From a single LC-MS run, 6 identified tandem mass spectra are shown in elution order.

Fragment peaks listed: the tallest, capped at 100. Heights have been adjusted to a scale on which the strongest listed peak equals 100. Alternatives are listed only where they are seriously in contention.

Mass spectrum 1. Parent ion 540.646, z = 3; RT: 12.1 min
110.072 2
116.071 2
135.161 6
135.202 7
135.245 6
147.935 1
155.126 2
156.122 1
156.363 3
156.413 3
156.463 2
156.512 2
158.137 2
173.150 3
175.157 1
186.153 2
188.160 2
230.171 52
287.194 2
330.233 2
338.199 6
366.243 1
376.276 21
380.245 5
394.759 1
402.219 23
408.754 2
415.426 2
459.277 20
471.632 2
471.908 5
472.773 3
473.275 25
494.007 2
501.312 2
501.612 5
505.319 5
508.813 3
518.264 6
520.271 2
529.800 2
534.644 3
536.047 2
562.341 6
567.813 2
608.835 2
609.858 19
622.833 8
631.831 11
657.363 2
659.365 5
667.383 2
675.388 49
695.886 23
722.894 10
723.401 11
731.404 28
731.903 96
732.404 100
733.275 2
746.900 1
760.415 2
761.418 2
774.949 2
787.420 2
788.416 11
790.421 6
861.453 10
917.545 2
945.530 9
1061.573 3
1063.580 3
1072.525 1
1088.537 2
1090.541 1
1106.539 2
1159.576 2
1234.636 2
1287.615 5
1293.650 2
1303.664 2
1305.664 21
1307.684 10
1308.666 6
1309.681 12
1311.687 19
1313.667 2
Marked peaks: 376.276 = y1+ +K[TMT6plex], 505.319 = y2+ +E, 562.341 = y3+ +G, 861.453 = y6+ +GNQ, 609.858 = y7++ +K[TMT6plex], 667.383 = y8++ +D, 287.194 = b1+ +[TMT6plex]-G, 402.219 = b2+ +D, 380.245 = b3++ +K[TMT6plex], 408.754 = b4++ +G, 529.800 = b6++ +NQ, 622.833 = b8++ +GE, 787.420 = y5-NH3+, 534.644 = parent-H2O+++, 230.171 = whole tag
Best candidate: [TMT6plex]-GDK[TMT6plex]GNQGEK[TMT6plex] - fairly high, 90%
Calculated mass: 1618.9247 Da
Bond coverage: 7 of 8
Source protein: Collagen alpha-1(XXI) chain (COL21A1, Q96P44)

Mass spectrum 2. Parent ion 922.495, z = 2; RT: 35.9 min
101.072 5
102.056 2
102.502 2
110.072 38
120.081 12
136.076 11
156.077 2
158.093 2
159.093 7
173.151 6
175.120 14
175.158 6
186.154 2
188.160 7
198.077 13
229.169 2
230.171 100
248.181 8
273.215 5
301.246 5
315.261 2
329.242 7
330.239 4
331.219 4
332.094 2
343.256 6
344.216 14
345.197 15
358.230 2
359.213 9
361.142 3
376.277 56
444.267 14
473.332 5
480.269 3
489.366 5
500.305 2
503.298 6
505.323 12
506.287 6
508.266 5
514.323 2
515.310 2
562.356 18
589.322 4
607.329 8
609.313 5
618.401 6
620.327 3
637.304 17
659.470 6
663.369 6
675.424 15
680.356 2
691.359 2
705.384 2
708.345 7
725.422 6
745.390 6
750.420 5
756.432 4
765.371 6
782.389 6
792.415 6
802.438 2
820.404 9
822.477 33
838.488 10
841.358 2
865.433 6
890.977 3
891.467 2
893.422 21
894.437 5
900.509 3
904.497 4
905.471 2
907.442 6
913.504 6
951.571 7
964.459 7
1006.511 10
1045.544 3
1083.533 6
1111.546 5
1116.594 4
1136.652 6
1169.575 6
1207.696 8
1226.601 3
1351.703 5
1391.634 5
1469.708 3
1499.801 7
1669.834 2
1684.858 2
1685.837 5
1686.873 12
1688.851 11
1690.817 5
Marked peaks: 376.277 = y1+ +K[TMT6plex], 505.323 = y2+ +E, 618.401 = y3+ +L, 675.424 = y4+ +G, 838.488 = y5+ +Y, 951.571 = y6+ +L, 1136.652 = y8+ +GQ, 1207.696 = y9+ +A, 1499.801 = y11+ +YE, 345.197 = b1+ +[TMT6plex]-D, 508.266 = b2+ +Y, 637.304 = b3+ +E, 708.345 = b4+ +A, 765.371 = b5+ +G, 893.422 = b6+ +Q, 1006.511 = b7+ +L, 1169.575 = b8+ +Y, 1226.601 = b9+ +G, 480.269 = a2+, 609.313 = a3+, 865.433 = a6+, 913.504 = parent-H2O++, 101.072 = Q immonium, 102.056 = E immonium, 136.076 = Y immonium, 230.171 = whole tag
Best candidate: [TMT6plex]-DYEAGQLYGLEK[TMT6plex] - high, 99%
Calculated mass: 1842.9769 Da
Bond coverage: 11 of 11
Source protein: La-related protein 1 (LARP1, Q6PKG0)

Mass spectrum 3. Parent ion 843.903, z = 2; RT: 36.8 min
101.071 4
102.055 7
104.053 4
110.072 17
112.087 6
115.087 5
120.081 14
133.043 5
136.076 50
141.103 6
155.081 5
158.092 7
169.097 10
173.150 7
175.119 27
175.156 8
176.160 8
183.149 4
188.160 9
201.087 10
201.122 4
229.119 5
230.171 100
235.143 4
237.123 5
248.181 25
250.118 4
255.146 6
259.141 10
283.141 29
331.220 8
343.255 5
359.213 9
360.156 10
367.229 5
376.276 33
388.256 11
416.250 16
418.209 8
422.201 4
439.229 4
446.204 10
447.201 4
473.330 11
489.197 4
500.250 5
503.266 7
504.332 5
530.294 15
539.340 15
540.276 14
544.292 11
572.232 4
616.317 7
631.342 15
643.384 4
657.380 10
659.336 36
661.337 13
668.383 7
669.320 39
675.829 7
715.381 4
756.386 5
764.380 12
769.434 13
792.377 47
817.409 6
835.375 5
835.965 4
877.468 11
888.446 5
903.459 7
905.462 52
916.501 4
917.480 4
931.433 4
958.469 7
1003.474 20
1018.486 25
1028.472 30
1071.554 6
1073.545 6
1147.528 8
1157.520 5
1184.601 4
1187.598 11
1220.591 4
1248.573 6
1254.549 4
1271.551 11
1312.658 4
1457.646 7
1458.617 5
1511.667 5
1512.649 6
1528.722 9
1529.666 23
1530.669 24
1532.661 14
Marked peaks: 175.119 = y1+ +R, 439.229 = y3+ +YT, 540.276 = y4+ +T, 669.320 = y5+ +E, 1028.472 = y8+ +PFD, 1157.520 = y9+ +E, 1271.551 = y10+ +N, 416.250 = b1+ +[TMT6plex]-W, 530.294 = b2+ +N, 659.336 = b3+ +E, 756.386 = b4+ +P, 903.459 = b5+ +F, 1018.486 = b6+ +D, 1147.528 = b7+ +E, 1248.573 = b8+ +T, 158.092 = y1-NH3+, 259.141 = y2-NH3+, 422.201 = y3-NH3+, 388.256 = a1+, 631.342 = a3+, 360.156 = int PFD, 489.197 = int EPFD, 102.055 = E immonium, 112.087 = R-NH3 immonium, 120.081 = F immonium, 136.076 = Y immonium, 230.171 = whole tag
Best candidate: [TMT6plex]-WNEPFDETYTR - high, 99%
Calculated mass: 1685.7888 Da
Bond coverage: 9 of 10
Source protein: Serpin B9 (SERPINB9, P50453)
Likely also present: [TMT6plex]-EQEVNELLQK[TMT6plex] [z=2] - 376.276 = y1+, 504.332 = y2+, 616.317 = b3+, 715.381 = b4+, 958.469 = b6+, 1071.554 = b7+

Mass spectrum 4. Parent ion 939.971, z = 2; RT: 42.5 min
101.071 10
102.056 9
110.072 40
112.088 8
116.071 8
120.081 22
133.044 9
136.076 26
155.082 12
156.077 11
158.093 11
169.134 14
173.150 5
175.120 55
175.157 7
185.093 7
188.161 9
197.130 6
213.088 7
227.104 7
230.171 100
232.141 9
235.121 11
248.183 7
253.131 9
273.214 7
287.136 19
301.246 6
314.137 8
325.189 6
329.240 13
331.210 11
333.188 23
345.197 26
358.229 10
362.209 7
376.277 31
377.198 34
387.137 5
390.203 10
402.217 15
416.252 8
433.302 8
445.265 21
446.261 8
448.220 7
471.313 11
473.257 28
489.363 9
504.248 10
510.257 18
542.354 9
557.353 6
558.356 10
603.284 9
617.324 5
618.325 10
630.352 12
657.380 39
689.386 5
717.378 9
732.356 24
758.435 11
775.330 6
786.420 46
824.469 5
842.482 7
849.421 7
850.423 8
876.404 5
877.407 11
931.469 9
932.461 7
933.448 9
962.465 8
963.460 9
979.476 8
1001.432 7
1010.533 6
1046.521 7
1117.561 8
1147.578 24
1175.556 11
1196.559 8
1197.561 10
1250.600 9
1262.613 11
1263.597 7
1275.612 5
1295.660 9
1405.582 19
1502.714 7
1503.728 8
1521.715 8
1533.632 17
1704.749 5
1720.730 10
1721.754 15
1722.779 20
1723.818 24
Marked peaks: 175.120 = y1+ +R, 377.198 = y3+ +AM, 1147.578 = y11+, 1262.613 = y12+ +D, 390.203 = b1+ +[TMT6plex]-C[Carbamidomethyl], 504.248 = b2+ +N, 617.324 = b3+ +L, 732.356 = b4+ +D, 876.404 = b6+ +GS, 933.448 = b7+ +G, 1046.521 = b8+ +L, 1175.556 = b9+ +E, 1502.714 = b12+ +VID, 158.093 = y1-NH3+, 362.209 = a1+, 931.469 = parent-NH3++, 102.056 = E immonium, 112.088 = R-NH3 immonium, 133.044 = C(cam) immonium, 230.171 = whole tag, 1503.728 = b12+ isotope
Best candidate: [TMT6plex]-C[Carbamidomethyl]NLDGSGLEVIDAMR - high, 99%
Calculated mass: 1877.9178 Da
Bond coverage: 10 of 14
Source protein: Prolow-density lipoprotein receptor-related protein 1 (LRP1, Q07954)

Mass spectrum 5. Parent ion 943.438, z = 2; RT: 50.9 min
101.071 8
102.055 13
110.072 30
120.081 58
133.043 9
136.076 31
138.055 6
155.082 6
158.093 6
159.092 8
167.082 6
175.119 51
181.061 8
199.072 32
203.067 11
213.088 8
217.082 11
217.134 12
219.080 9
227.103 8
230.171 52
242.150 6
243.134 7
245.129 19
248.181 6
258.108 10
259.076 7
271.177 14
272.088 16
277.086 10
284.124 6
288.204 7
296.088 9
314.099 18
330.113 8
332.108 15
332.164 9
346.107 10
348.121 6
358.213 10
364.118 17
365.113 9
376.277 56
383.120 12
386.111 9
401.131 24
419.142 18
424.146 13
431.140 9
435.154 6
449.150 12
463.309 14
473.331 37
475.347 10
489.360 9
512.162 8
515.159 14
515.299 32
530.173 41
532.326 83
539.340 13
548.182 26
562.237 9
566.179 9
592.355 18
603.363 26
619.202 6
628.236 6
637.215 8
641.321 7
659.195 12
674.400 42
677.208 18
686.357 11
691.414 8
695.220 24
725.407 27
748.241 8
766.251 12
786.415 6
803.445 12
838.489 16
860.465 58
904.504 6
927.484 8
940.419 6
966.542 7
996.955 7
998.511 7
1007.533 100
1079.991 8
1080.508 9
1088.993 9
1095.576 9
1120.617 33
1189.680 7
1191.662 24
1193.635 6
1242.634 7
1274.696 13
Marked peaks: 175.119 = y1+ +R, 288.204 = y2+ +L, 532.326 = y4+ +PF, 603.363 = y5+ +A, 674.400 = y6+ +A, 803.445 = y7+ +E, 860.465 = y8+ +G, 1007.533 = y9+ +F, 1120.617 = y10+ +I, 1191.662 = y11+ +A, 217.082 = b2+ +[Acetyl]-SS, 332.108 = b3+ +D, 419.142 = b4+ +S, 548.182 = b5+ +E, 695.220 = b6+ +M[Oxidation], 766.251 = b7+ +A, 158.093 = y1-NH3+, 271.177 = y2-NH3+, 515.299 = y4-NH3+, 786.415 = y7-NH3+, 1274.696 = y12-CH4SO+, 199.072 = b2-H2O+, 314.099 = b3-H2O+, 401.131 = b4-H2O+, 530.173 = b5-H2O+, 677.208 = b6-H2O+, 748.241 = b7-H2O+, 102.055 = a1+, 203.067 = int SD, 217.134 = int PF-CO, 219.080 = int M[Oxidation]A, 245.129 = int PF, 258.108 = int GEA, 259.076 = int EM[Oxidation]-H2O, 277.086 = int EM[Oxidation], 330.113 = int EM[Oxidation]A-H2O, 332.164 = int M[Oxidation]AI, 346.107 = int SEM[Oxidation]-H2O, 348.121 = int EM[Oxidation]A, 358.213 = int PFL, 364.118 = int SEM[Oxidation], 435.154 = int SEM[Oxidation]A, 120.081 = F immonium
Best candidate: [Acetyl]-SSDSEM[Oxidation]AIFGEAAPFLR - high, 99%
Calculated mass: 1884.8564 Da
Bond coverage: 14 of 16

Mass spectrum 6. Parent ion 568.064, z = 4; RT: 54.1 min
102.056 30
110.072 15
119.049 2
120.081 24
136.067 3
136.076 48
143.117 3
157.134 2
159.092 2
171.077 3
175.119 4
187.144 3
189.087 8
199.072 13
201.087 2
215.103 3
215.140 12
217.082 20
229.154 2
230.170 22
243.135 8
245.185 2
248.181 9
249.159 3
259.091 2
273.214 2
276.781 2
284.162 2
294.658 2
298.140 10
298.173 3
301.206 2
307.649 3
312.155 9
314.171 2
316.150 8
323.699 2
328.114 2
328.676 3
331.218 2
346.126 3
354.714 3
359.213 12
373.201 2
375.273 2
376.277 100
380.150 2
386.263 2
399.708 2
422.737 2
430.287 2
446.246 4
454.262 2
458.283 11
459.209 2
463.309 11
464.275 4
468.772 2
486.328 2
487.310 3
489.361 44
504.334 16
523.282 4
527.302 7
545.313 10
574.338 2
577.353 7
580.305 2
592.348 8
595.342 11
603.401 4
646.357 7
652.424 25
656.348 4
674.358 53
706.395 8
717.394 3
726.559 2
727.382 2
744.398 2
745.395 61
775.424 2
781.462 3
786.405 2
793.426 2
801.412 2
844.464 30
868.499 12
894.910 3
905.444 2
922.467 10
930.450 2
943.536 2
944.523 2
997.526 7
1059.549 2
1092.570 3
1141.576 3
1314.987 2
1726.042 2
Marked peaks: 376.277 = y1+ +K[TMT6plex], 489.361 = y2+ +L, 245.185 = y2++, 652.424 = y3+ +Y, 781.462 = y4+ +E, 868.499 = y5+ +S, 359.213 = b1+ +[TMT6plex]-E, 458.283 = b2+ +V, 545.313 = b3+ +S, 674.358 = b4+ +E, 745.395 = b5+ +A, 844.464 = b6+ +V, 943.536 = b7+ +V, 527.302 = b3-H2O+, 656.348 = b4-H2O+, 727.382 = b5-H2O+, 331.218 = a1+, 430.287 = a2+, 187.144 = int TL-CO, 189.087 = int SE-CO, 199.072 = int SE-H2O, 201.087 = int EA, 215.103 = int VD, 215.140 = int TL, 217.082 = int SE, 243.135 = int LE, 298.140 = int VSE-H2O, 314.171 = int VVD, 316.150 = int VSE, 328.114 = int ESE-H2O, 346.126 = int ESE, 459.209 = int DTLE, 102.056 = E immonium, 136.076 = Y immonium, 230.170 = whole tag
Best candidate: [TMT6plex]-EVSEAVVDTLESEYLK[TMT6plex] - high, 99%
Calculated mass: 2268.2143 Da
Bond coverage: 12 of 15
Source protein: Basement membrane-specific heparan sulfate proteoglycan core protein (HSPG2, P98160)

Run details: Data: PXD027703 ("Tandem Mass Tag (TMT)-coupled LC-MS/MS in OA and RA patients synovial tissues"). The sample material stems from Homo sapiens. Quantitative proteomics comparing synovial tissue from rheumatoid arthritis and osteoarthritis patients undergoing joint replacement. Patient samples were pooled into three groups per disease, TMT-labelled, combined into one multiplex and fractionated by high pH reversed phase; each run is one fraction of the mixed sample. Conditions of this sample: run type: fraction series; material: synovial tissue; mixed groups: rheumatoid arthritis pools and osteoarthritis pools; extract: high pH reversed-phase peptide fraction. Peptides were produced with trypsin as the protease. Acquired on Q Exactive with HCD.